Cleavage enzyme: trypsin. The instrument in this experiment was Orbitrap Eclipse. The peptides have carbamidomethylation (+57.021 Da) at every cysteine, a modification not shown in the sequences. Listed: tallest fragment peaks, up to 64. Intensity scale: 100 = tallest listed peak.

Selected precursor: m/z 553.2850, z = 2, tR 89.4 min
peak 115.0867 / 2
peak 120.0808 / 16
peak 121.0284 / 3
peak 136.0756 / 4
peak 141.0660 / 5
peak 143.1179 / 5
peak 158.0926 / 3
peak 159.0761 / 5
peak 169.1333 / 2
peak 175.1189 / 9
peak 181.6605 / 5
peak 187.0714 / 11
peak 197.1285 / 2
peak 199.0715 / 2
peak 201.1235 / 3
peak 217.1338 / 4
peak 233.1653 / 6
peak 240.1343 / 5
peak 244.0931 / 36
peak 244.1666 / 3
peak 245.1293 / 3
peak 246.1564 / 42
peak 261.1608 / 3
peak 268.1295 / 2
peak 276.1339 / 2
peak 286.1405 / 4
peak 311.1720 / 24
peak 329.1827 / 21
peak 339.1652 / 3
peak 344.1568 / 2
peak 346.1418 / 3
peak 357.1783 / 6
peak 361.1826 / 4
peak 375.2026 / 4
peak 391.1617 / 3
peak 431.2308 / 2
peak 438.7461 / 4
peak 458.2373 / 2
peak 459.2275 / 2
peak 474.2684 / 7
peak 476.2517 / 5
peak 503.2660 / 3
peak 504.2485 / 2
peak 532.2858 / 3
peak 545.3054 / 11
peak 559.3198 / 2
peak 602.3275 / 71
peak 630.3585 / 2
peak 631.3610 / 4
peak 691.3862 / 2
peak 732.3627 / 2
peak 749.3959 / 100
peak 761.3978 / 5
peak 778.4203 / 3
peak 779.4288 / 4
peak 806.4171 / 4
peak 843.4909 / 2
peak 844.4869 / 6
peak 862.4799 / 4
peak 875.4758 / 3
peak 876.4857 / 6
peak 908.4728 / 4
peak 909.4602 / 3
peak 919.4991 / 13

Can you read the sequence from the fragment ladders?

A precursor at m/z 553.2850 with charge 2+ means a neutral mass of 1104.555 Da.

For the y series, read from the C-terminus and start from water plus a proton (19.018):
y1 175.1189: +156.1011 = R
y2 246.1564: +71.0375 = A
y3 361.1826: +115.0262 = D
y4 474.2684: +113.0858 = L/I
y5 545.3054: +71.0370 = A
y6 602.3275: +57.0221 = G
y7 749.3959: +147.0684 = F
y8 862.4799: +113.0840 = L/I
y9 919.4991: +57.0192 = G
From the last y ion up to MH+: 186.06 = maybe W, or A + D, or E + G; order not shown

The b ions, taken from the N-terminus, build up from a proton (1.007):
b? 187.0714: +186.0641 = maybe W, or A + D, or E + G; order not shown
b? 244.0931: +57.0217 = G
b? 357.1783: +113.0852 = L/I
b? 504.2485: +147.0702 = F

These steps get as far as [186.0641 Da]GLFGALDAR, leaving the gaps open. L stands for leucine or isoleucine, which have the same mass.

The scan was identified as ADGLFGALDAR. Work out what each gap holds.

186.0641: AD, 186.064 by calculation
Calculated mass 1104.556 Da; observed 1104.555 Da.

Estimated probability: 0.99
Assigned peaks: immonium F (120.08) | y1-NH3+ (158.09) | a2+ (159.08) | y1+ (175.12) | b2+ (187.07) | LF-CO internal (233.17) | b3+ (244.09) | y2+ (246.16) | LF internal (261.16) | FGA internal (276.13) | DGL internal (286.14) | a4+ (329.18) | b4-H2O+ (339.17) | y3-NH3+ (344.16) | b4+ (357.18) | y3+ (361.18) | y7++ (375.20) | y4+ (474.27) | a5+ (476.25) | b5+ (504.25) | y5+ (545.31) | y6+ (602.33) | y7-NH3+ (732.36) | y7+ (749.40) | y8+ (862.48) | y9+ (919.50)